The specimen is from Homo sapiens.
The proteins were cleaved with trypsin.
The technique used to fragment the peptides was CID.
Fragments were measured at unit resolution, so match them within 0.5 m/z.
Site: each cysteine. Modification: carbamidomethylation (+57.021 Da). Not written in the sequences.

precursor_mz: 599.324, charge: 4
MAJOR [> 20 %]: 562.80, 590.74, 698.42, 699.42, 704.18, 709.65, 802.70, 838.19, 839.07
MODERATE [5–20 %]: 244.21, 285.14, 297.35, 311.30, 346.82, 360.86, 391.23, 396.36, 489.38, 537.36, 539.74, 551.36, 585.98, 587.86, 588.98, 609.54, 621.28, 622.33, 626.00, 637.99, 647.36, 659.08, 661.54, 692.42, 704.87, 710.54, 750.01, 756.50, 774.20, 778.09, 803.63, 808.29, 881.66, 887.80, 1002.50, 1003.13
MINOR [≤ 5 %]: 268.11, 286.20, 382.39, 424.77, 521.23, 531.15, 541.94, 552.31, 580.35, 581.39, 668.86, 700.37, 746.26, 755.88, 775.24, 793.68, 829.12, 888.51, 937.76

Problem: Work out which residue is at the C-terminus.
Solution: Lysine (K).

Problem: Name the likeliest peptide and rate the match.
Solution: FHQAHVAGETVARPLFLEFPK
Reliability: 99%

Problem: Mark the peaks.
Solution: 838.19 is y15++, 802.70 is y14++, 704.18 is y19+++, 709.65 is y12++, 360.86 is b6++, 621.28 is b5, 396.36 is b7++, 311.30 is b5++, 661.54 is y18+++, 285.14 is b2, 659.08 is y11++, 887.80 is y16++, 774.20 is y13++, 609.54 is y10++, 489.38 is b9++, 637.99 is y17+++, 1002.50 is b18++, 881.66 is b16++, 391.23 is y3, 622.33 is b5 isotope, 539.74 is b10++, 244.21 is y2